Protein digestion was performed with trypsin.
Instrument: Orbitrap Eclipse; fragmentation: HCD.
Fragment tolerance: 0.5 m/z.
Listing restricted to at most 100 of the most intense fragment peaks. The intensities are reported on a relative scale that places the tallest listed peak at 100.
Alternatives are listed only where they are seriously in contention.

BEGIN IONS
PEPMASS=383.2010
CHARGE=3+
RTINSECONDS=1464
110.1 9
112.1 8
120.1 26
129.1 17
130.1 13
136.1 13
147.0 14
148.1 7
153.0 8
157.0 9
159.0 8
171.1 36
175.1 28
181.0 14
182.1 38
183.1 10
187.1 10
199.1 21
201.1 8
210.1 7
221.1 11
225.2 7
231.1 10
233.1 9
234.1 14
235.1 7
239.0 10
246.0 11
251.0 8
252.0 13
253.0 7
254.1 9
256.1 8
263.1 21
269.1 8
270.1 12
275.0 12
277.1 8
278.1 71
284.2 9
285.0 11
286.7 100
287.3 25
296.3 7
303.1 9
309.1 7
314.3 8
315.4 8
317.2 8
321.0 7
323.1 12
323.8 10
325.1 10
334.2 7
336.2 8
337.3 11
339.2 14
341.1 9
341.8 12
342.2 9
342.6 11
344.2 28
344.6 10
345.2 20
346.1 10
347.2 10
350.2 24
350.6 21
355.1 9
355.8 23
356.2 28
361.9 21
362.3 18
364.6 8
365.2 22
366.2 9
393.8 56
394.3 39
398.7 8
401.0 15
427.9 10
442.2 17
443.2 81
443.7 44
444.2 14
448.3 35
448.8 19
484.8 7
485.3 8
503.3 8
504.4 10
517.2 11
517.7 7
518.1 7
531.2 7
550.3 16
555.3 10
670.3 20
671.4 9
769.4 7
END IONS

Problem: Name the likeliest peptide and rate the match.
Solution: DM(+15.99)VVDIQRR (confidence 99%)

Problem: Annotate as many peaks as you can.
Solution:
175.1 → y1
263.1 → b2
286.7 → y4++
334.2 → a3
344.2 → y5++ or b3-H2O
362.3 → b3
393.8 → y6++
443.2 → y7++

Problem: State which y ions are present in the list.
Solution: y1, y4, y6 and y7.

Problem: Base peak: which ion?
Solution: m/z 286.7 is assigned as y4++, that is, the last 4 residues (IQRR), charge 2+.

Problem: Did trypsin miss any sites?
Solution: Cleavage was missed after R8, for a total of 1.